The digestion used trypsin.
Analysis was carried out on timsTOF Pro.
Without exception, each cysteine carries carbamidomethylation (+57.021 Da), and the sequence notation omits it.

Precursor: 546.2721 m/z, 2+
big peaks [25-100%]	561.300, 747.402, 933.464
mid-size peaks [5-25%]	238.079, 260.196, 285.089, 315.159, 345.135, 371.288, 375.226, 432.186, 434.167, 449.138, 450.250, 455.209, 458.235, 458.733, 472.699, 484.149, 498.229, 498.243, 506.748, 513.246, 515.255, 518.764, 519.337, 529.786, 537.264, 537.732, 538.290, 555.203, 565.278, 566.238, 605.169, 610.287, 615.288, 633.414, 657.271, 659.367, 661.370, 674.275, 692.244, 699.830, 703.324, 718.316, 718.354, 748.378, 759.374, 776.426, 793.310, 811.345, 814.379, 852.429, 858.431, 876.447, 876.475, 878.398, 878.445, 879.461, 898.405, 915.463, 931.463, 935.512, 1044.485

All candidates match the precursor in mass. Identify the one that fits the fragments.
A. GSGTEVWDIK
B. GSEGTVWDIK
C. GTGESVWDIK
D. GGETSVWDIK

C
The matched b and y ions number 3 for A, 3 for B, 7 for C and 5 for D.

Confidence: near certain, 99%
Assignments: y8 at 933.464 | y6 at 747.402 | y4 at 561.300 | precursor-18^2 at 537.264 | y7 at 876.447 | y8-18^2 isotope at 458.733 | y2 at 260.196 | y8-18^2 at 458.235 | y8-18 at 915.463 | y7-18 at 858.431 | y3 at 375.226 | b4 at 345.135